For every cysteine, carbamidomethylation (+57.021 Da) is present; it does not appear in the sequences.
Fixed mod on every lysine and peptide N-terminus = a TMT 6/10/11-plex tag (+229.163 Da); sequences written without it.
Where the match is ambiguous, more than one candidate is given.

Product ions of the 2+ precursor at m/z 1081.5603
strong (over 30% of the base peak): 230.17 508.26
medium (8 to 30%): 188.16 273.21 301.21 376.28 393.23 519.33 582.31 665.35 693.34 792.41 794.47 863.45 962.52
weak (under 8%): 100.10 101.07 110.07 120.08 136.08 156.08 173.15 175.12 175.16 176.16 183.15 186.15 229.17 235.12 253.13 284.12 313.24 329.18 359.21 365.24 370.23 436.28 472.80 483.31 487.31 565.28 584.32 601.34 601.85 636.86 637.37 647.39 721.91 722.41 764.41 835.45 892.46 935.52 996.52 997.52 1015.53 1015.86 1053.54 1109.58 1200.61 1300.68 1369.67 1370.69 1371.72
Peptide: YDGQVAVFGSDFQE(+14.02)K
Reliability: good, 90%
Theoretical neutral mass: 2161.1097 Da
Precursor mass error: -1.7 ppm
Matched intensity: 69%
Bonds covered: 13 of 14
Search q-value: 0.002
From protein: Ubiquitin-like modifier-activating enzyme 1 (Uba1, Q02053)
Residues: 451-465
Residues the ladder does not order: S10-D11
Peak labels: Imm-Q 101.07, Imm-F 120.08, Imm-Y 136.08, tag ion 230.17, a1 365.24, y1 376.28, b1 393.23, b2 508.26, y2 519.33, b3 565.28, y3 647.39, a4 665.35, b4 693.34, a5 764.41, b5 792.41, y4 794.47, a6 835.45, b6 863.45, y5-NH3 892.46, b7 962.52, y6 996.52, y7 1053.54, b8 1109.58, y8 1200.61

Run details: Sample origin: Mus musculus. Experimental condition: strain: C57BL/6 background; material: tibialis anterior muscle; health: mixed: healthy and Duchenne muscular dystrophy models; time: 16 weeks of age; multiplexed genotypes: wild type, mdx, mdx52 (3 mice each); fraction: IEF fraction 24. Peptides were generated by digestion with trypsin. Mass spectrometer: Q Exactive. Fragmentation method: HCD.